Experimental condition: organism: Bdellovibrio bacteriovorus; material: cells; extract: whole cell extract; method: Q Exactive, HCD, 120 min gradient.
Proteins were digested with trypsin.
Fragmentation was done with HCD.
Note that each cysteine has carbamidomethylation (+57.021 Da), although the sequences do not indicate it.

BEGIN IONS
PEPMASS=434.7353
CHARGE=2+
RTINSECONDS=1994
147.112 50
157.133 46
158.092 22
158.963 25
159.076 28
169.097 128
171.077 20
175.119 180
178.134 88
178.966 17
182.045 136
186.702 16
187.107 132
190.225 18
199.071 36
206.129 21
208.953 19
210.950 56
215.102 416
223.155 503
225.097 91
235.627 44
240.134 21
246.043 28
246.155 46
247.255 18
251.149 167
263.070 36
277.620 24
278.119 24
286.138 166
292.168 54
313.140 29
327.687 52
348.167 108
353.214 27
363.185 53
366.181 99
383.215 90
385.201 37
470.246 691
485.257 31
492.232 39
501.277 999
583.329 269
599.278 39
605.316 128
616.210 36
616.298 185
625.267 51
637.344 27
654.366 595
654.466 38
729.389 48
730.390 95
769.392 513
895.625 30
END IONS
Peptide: VDAISHAR (confident, 99%)
Formula: C36H61N13O12
Monoisotopic mass: 867.4563 Da
Explained intensity: 49%
Bonds covered: 7 of 7
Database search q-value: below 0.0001
Taxon: Bdellovibrio bacteriovorus
What each peak is:
* 470.246 = y4
* 654.366 = y6
* 769.392 = y7
* 215.102 = b2
* 583.329 = y5
* 175.119 = y1
* 286.138 = b3
* 187.107 = a2
* 225.097 = int(SH)
* 383.215 = y3
* 292.168 = y5++
* 327.687 = y6++
* 246.155 = y2
* 235.627 = y4++
* 385.201 = y7++
* 637.344 = y6-NH3
* 158.092 = y1-NH3